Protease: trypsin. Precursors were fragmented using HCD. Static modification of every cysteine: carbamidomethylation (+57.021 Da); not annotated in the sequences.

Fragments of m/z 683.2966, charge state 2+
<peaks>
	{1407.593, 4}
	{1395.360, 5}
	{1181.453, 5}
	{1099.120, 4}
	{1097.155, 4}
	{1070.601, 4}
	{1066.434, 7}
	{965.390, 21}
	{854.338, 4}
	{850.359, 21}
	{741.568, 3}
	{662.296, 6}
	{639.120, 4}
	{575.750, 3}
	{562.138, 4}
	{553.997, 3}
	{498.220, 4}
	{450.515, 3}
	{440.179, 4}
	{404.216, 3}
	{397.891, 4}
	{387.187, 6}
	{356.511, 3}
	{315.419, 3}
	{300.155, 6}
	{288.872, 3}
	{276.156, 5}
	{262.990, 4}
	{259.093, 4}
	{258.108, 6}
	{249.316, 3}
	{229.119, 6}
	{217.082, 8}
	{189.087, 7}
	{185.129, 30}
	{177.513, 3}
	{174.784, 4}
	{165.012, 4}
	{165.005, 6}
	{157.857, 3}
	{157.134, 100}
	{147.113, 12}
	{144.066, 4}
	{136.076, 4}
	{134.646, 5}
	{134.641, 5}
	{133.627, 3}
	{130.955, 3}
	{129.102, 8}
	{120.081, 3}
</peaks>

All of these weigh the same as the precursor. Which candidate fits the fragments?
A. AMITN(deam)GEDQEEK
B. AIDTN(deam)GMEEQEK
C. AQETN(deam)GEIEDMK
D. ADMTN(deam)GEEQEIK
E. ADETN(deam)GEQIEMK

B; AIDTN(deam)GMEEQEK. b and y ion matches: 2 for A, 10 for B, 1 for C, 1 for D and 1 for E.

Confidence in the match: high, 99%
Peak identities:
129.102 y1-H2O
147.113 y1
157.134 a2
185.129 b2
189.087 int DT-CO
217.082 int DT
229.119 int ID
258.108 int EQ
259.093 int EE
276.156 y2
300.155 b3
387.187 y3-NH3
404.216 y3
498.220 b5-H2O
662.296 y5
850.359 y7
965.390 y8
1066.434 y9
1181.453 y10